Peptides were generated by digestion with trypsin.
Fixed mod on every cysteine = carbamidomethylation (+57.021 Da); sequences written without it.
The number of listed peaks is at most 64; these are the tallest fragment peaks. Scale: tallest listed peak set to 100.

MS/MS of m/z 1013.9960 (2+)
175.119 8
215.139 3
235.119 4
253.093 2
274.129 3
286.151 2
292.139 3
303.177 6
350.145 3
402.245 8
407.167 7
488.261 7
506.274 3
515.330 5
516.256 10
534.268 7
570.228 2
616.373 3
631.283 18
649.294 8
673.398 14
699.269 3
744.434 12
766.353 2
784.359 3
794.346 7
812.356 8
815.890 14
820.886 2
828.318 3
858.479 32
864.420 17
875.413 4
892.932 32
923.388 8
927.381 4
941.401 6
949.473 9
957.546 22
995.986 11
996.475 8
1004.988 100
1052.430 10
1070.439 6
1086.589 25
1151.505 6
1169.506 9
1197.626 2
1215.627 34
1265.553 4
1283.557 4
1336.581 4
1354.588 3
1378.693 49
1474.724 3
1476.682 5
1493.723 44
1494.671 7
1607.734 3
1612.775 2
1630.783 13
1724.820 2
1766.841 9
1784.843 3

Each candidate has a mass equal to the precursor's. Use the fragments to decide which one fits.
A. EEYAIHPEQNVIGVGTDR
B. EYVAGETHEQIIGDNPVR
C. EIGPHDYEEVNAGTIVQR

Which one? C, EIGPHDYEEVNAGTIVQR.

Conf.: secure, 99%
Ions assigned:
y1 175.119
a2 215.139
int PH 235.119
int HD 253.093
y2-NH3 286.151
int GPH 292.139
y2 303.177
int PHD 350.145
y3 402.245
int GPHD 407.167
a5 506.274
y4 515.330
b5-H2O 516.256
b5 534.268
y5 616.373
b6-H2O 631.283
b6 649.294
y6 673.398
y7 744.434
a7 784.359
b7-H2O 794.346
b7 812.356
y14 2+ 815.890
y8 858.479
y15 2+ 864.420
y16 2+ 892.932
b8-H2O 923.388
b8 941.401
y17 2+ 949.473
y9 957.546
p-H2O 2+ 1004.988
b9-H2O 1052.430
b9 1070.439
y10 1086.589
b10-H2O 1151.505
b10 1169.506
y11-H2O 1197.626
y11 1215.627
b11-H2O 1265.553
b11 1283.557
b12-H2O 1336.581
b12 1354.588
y12 1378.693
y13-NH3 1476.682
y13 1493.723
b15-H2O 1607.734
y14-H2O 1612.775
y14 1630.783
b16 1724.820
y16-H2O 1766.841
y16 1784.843